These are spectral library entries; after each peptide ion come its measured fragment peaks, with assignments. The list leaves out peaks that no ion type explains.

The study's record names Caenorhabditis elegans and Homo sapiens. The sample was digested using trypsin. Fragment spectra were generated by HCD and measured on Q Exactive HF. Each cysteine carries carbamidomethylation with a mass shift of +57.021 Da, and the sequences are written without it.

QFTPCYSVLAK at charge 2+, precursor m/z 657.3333
101.072	34	a1
120.081	77	F immonium
129.103	74	y1-H2O
130.087	41	y1-NH3
136.076	100	Y immonium
147.113	82	y1
157.133	17	internal LA-CO
169.098	12	internal SV-H2O
171.113	16	internal TP-CO
185.129	14	internal LA
187.108	14	internal SV
199.108	11	internal TP
200.139	13	y2-H2O
201.123	38	y2-NH3
218.150	44	y2
248.139	62	a2
258.091	36	internal PC
258.124	22	b2-H2O
259.109	30	b2-NH3
276.133	33	b2
331.235	20	y3
359.172	18	b3-H2O
360.155	32	b3-NH3
377.183	26	b3
421.154	23	internal PCY
469.245	50	y8^2
508.188	16	internal PCYS
517.336	16	y5
607.255	14	internal PCYSV
648.321	12	parent-H2O^2
680.404	19	y6
840.428	23	y7
937.482	57	y8
1038.527	15	y9
Confidence: very high

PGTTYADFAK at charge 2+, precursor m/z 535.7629
74.061	19	T immonium
84.081	57	K-NH3 immonium
101.108	10	K immonium
120.081	32	F immonium
127.087	21	a2
129.103	87	y1-H2O
130.087	63	y1-NH3
136.076	52	Y immonium
147.113	100	y1
155.082	54	b2
201.124	6	y2-NH3
218.150	23	y2
228.134	8	a3
238.119	6	b3-H2O
256.130	15	b3
334.140	6	internal ADF
339.167	8	b4-H2O
350.134	12	internal YAD
365.220	25	y3
480.246	11	y4
551.282	16	y5
706.304	7	b7
714.347	15	y6
815.393	9	y7
916.438	7	y8
973.465	22	y9
Confidence: very high

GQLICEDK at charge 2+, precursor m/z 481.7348
84.045	18	E-H2O immonium
84.081	22	K-NH3 immonium
86.097	100	L/I immonium
88.040	7	D immonium
101.072	28	Q immonium
102.055	12	E immonium
129.103	30	y1-H2O
130.087	17	y1-NH3
133.043	12	C(cam) immonium
147.113	27	y1
158.093	13	a2
169.061	48	b2-NH3
186.088	85	b2
262.140	22	y2
299.172	10	b3
373.172	10	y3-H2O
391.182	11	y3
405.109	14	internal CED
551.214	46	y4
646.290	15	y5-H2O
664.298	26	y5
777.382	18	y6
Confidence: very high

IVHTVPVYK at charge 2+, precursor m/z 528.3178
74.061	9	T immonium
84.081	38	K-NH3 immonium
86.097	91	L/I immonium
101.108	5	K immonium
110.072	100	H immonium
129.103	68	y1-H2O
130.087	48	y1-NH3
136.076	60	Y immonium
147.113	75	y1
169.134	7	internal VP-CO
173.128	6	internal TV-CO
185.165	38	a2
197.129	18	internal VP
201.123	8	internal TV
213.160	7	b2
237.136	11	internal VH
239.115	17	internal HT
292.168	9	y2-H2O
310.175	33	y2
320.171	6	internal VHT-H2O
332.206	6	b3-H2O
338.182	10	internal VHT
350.219	17	b3
360.192	6	internal PVY
413.235	33	y7-H2O^2
422.241	43	y7^2
433.253	6	b4-H2O
451.264	7	b4
462.767	7	y8-H2O^2
506.299	45	y4
532.326	11	b5-H2O
550.336	6	b5
605.368	10	y5
706.414	16	y6
843.466	9	y7
Confidence: very high